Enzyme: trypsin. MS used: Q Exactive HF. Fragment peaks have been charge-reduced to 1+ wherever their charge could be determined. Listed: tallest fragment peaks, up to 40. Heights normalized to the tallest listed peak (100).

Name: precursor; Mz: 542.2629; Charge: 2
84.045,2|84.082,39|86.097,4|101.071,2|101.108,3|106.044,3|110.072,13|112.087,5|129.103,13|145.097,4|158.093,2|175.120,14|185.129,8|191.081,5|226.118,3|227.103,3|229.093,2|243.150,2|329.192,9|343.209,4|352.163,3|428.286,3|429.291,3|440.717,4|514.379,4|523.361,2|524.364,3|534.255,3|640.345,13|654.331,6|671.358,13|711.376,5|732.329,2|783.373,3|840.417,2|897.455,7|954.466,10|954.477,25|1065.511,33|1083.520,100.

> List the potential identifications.
EGPEGERPGR (prob. 99%)

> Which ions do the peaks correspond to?
p = 1083.52; y9 = 954.48; y1 = 175.12; y6 = 671.36; y3 = 329.19; y8 = 897.46; y6-17 = 654.33; R-17 immonium = 112.09; y8-17^2 = 440.72; y7-17 = 783.37; E-18 immonium = 84.05; y1-17 = 158.09